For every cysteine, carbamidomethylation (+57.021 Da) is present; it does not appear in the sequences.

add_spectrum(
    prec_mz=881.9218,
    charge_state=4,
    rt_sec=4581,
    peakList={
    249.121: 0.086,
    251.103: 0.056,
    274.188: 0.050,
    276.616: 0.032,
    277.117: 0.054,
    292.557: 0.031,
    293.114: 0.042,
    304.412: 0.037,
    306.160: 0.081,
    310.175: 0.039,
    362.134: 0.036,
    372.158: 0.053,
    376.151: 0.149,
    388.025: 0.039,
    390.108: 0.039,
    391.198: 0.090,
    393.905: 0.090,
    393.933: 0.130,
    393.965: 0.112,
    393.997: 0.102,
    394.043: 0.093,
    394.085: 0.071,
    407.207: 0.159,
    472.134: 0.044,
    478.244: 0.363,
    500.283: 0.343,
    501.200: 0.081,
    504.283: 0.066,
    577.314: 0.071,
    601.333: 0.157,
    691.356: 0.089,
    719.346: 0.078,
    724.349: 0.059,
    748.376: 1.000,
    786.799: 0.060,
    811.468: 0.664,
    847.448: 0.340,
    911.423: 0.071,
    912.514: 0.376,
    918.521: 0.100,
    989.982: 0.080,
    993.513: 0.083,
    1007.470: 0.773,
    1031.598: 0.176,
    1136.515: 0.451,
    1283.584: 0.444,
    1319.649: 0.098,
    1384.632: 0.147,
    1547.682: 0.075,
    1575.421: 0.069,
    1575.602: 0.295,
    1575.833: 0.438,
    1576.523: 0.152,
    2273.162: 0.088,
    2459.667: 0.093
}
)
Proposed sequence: HSKPIQQVIVEITDGGCDYTFECVGNVATMR
Assignment confidence: probable, 90%
Modifications: only the fixed ones; Elemental formula: C150H238N42O50S3; Calculated mass: 3523.6534 Da; Precursor error: +1.3 ppm; Backbone bonds with an ion: 14 of 30; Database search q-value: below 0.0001; Protein match: S-(hydroxymethyl)glutathione dehydrogenase (G4VR32); Taxon: Schistosoma mansoni
Fragment annotation:
mz,ion
306.160,y2
407.207,y3
478.244,y4
577.314,y5
691.356,y6
748.376,y7
847.448,y8
1007.470,y9
1136.515,y10
1283.584,y11
1384.632,y12
1547.682,y13
918.521,b8
1031.598,b9
249.121,internal TF
277.117,internal FE
390.108,internal DGGC
Likely interfering peptide: QVYIPYDLMVTDYETPITPEVR, charge 3, m/z 881.44; its peaks: y2 274.188, b3 391.198, y4 500.283, b4 504.283, b5 601.333, y7 811.468, y8 912.514, y11 1319.649

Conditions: The sample analysed here came from Schistosoma mansoni. Conditions of this sample: material: esophageal fragment; time: adult, 45 days after mouse infection. The enzyme used for digestion was trypsin.